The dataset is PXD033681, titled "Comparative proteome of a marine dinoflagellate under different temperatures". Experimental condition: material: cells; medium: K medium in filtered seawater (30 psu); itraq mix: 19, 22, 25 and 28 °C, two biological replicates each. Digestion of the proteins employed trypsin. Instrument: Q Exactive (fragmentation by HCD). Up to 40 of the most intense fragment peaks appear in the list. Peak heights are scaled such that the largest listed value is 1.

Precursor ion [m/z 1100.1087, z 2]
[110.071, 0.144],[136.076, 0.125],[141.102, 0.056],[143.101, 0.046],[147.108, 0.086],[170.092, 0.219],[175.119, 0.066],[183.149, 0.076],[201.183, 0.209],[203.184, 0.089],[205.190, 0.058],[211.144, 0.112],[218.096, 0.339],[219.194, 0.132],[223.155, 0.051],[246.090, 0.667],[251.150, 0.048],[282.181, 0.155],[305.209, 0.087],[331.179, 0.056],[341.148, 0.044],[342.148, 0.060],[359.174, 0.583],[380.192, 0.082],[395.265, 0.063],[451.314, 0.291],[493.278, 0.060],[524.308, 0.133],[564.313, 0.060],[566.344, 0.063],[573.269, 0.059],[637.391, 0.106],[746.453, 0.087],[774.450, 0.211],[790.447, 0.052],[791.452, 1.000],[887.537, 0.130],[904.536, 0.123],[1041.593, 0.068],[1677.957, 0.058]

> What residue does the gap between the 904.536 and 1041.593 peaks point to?
The peaks are 137.057 apart, matching histidine (H) with residue mass 137.059.

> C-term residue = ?
Lysine (K)

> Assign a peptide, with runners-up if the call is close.
NMLYPLALELHIPQDK[iTRAQ8plex] (confident, 99%)

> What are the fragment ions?
791.452: y4+, 246.090: b2+, 359.174: b3+, 218.096: a2+, 451.314: y1+, 282.181: int PLA, 110.071: immonium H, 524.308: int PLALE, 136.076: immonium Y, 904.536: y5+, 211.144: int PL, 637.391: int PLALEL, 305.209: whole tag, 380.192: int ELH, 183.149: int PL-CO, 1041.593: y6+, 395.265: int PLAL, 566.344: y2+, 493.278: int LELH, 342.148: b3-NH3+, 1677.957: y12+, 331.179: a3+, 223.155: int LH-CO, 251.150: int LH

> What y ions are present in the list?
y1, y2, y4, y5, y6 and y12.

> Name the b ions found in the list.
b2 and b3.